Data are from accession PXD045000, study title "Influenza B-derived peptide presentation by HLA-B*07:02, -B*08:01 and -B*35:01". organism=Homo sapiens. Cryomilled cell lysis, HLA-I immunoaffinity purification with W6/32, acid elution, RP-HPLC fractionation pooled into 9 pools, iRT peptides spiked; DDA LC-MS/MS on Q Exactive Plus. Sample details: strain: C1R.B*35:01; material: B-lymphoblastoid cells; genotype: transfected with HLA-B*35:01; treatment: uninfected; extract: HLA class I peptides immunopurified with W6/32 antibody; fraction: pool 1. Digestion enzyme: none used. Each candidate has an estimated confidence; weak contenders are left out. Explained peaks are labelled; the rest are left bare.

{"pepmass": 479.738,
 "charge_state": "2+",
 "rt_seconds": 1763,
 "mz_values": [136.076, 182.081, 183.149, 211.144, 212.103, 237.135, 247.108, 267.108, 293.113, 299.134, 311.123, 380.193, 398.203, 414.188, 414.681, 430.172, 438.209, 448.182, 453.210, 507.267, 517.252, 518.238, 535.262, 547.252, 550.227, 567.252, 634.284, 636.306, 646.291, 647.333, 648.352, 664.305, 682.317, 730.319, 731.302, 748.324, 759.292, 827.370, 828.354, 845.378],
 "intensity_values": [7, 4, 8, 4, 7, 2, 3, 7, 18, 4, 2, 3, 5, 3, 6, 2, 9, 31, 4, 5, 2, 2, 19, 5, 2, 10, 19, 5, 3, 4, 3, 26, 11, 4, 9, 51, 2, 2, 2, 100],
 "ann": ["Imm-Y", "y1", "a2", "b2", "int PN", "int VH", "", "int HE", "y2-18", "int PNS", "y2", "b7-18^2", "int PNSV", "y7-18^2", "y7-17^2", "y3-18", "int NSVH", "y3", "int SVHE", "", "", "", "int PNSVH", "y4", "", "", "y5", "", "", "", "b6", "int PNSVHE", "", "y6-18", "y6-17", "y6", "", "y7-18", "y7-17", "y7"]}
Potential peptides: {"LPNSVHEY": "very strong, 99%"}
Mods: none
Monoisotopic mass: 957.4556 Da
Share of listed intensity explained: 88%
Cleavages seen: 7 of 7
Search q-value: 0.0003
Order taken from the database: none